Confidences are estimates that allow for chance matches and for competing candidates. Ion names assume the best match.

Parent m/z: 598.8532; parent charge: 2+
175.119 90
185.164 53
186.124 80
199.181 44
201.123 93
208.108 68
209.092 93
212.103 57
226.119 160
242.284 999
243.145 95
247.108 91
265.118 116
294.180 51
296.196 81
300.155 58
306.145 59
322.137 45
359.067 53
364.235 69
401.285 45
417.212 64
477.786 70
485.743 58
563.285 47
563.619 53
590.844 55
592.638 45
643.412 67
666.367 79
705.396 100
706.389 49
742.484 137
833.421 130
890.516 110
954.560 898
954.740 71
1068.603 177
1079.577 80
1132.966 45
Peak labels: 175.119 -> y1; 226.119 -> b2-NH3; 243.145 -> b2; 401.285 -> y3; 477.786 -> y8(2+); 643.412 -> y5; 742.484 -> y6; 954.560 -> y8; 1068.603 -> y9
Top hit: KNPDVLELIR, 0.99
Elemental formula: C53H93N15O16
Precursor error: -0.5 ppm
Bond coverage: 6 of 9
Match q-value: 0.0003
Protein match: Argininosuccinate lyase (argH, O67383)
Neutral mass: 1195.692 Da
Residues whose order the peaks leave open: P3-D4, L6-E7

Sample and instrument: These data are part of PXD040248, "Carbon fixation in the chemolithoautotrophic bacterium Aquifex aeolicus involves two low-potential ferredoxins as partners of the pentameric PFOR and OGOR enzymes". Sample organism: Aquifex aeolicus. The protease used was trypsin. MS/MS on Q Exactive, fragmentation by HCD.